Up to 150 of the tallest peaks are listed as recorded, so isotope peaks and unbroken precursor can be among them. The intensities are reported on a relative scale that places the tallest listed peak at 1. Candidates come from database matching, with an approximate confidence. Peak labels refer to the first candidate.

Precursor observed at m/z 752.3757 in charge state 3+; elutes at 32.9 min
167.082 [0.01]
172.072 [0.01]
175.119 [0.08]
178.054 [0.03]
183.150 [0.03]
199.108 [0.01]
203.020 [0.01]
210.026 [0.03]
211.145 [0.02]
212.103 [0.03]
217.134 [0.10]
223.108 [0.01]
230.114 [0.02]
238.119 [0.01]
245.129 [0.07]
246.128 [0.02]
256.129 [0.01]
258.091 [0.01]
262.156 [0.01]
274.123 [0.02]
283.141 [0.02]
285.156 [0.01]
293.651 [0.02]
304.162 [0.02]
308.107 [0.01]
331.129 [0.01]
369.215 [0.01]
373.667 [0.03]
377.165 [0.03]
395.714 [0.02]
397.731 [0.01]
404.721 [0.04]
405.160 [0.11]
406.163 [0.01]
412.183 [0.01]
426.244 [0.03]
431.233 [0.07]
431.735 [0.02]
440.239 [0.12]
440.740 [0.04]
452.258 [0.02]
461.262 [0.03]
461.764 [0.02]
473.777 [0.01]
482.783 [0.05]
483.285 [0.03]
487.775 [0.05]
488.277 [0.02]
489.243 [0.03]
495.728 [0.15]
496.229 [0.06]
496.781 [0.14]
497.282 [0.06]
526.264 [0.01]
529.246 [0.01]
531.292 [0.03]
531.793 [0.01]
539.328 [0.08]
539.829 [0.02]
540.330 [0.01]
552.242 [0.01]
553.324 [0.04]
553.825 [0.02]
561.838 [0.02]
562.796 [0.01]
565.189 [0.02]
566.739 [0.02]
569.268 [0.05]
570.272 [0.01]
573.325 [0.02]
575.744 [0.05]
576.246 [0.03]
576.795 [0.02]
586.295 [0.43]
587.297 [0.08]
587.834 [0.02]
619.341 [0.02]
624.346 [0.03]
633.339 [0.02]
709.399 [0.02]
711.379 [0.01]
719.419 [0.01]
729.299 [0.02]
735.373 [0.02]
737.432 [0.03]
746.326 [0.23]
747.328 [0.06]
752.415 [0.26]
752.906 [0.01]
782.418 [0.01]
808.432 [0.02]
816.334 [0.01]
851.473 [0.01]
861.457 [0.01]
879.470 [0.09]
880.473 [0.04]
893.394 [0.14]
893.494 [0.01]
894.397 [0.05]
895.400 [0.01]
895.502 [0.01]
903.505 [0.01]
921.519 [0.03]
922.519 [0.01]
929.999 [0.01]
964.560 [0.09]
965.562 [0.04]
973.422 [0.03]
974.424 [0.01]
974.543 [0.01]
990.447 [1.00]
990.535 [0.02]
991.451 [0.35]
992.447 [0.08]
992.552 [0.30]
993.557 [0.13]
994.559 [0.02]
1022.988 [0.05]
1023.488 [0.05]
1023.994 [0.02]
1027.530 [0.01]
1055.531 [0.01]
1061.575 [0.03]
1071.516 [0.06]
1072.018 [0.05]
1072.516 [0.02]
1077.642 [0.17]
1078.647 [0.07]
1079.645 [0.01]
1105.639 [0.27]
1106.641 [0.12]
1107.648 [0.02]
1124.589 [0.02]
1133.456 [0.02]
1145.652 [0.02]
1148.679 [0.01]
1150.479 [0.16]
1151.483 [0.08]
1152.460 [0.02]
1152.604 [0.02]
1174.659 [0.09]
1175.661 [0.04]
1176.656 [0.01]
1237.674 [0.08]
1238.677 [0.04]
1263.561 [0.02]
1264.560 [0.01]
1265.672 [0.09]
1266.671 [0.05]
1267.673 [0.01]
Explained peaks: 990.447: y8, 586.295: y5, 991.451: y8 iso1, 992.552: b10, 1105.639: b11, 746.326: y6, 1077.642: a11, 1150.479: y9, 495.728: y8²⁺, 496.781: b10²⁺, 893.394: y7, 993.557: b10 iso1, 1106.641: b11 iso1, 405.160: int. C(+57.02)PF, 217.134: int. PF-CO, 964.560: a10, 1265.672: b12, 587.297: y5 iso1, 539.328: b5, 1237.674: a12, 1151.483: y9 iso1, 992.447: y8 iso2, 175.119: y1, 1078.647: a11 iso1, 245.129: int. PF, 497.282: b10²⁺ iso1, 747.328: y6 iso1, 1071.516: y19²⁺, 496.229: y8²⁺ iso1, 575.744: y9²⁺, 894.397: y7 iso1, 1023.488: y18²⁺ iso1, 569.268: y5-NH3, 487.775: b10-H2O²⁺, 1022.988: y18²⁺, 1072.018: y19²⁺ iso1, 1266.671: b12 iso1, 1238.677: a12 iso1, 965.562: a10 iso1, 553.324: b11²⁺, 183.150: a2, 489.243: y4, 973.422: y8-NH3, 921.519: b9, 576.246: y9²⁺ iso1, 461.262: b9²⁺, 737.432: b7, 373.667: y6²⁺, 624.346: int. PATRPT, 426.244: int. PATR, 293.651: y5²⁺, 211.145: b2, 274.123: int. LC(+57.02), 1263.561: y10, 1107.648: b11 iso2, 452.258: b9-H2O²⁺, 729.299: y6-NH3, 246.128: int. LC(+57.02)-CO, 1072.516: y19²⁺ iso2, 633.339: b12²⁺, 1133.456: y9-NH3, 565.189: int. C(+57.02)PFC(+57.02), 1023.994: y18²⁺ iso2, 553.825: b11²⁺ iso1, 304.162: y2, 461.764: b9²⁺ iso1, 994.559: b10 iso2, 566.739: y9-H2O²⁺, 488.277: b10-H2O²⁺ iso1, 283.141: int. PGQ, 406.163: int. C(+57.02)PF iso1, 412.183: int. PGQE, 199.108: int. PT, 1264.560: y10 iso1, 922.519: b9 iso1, 719.419: b7-H2O, 369.215: int. PSAL, 540.330: b5 iso1, 903.505: b9-H2O, 974.543: b10-H2O, 1079.645: a11 iso2, 258.091: int. C(+57.02)P, 238.119: int. PSA-H2O, 570.272: y5-NH3 iso1, 256.129: int. PSA, 895.400: y7 iso2, 308.107: int. FC(+57.02), 974.424: y8-NH3 iso1, 1267.673: b12 iso2, 529.246: int. PSALC(+57.02)
Putative peptide: LPATRPTPSALC(+57.02)PFC(+57.02)PGQER - 0.99
Modifications: carbamidomethylation on C12 and carbamidomethylation on C15; Chemical formula: C97H155N29O29S2; Calculated monoisotopic mass: 2254.0987 Da; Precursor error: +2.9 ppm; Matched intensity: 79%; Source protein: Galactose-1-phosphate uridylyltransferase (galT, A0A0S4KP82); Organism: Candidatus Nitrospira; Precursor neutral mass: 2254.105 Da; Residues the ladder does not order: A3-R5, P6-T7, P8-S9, G17-Q18

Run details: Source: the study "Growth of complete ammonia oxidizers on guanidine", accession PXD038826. In terms of species, the sample is from Candidatus Nitrospira inopinata. Enzyme: trypsin. Recorded with HCD fragmentation (instrument: Q Exactive HF).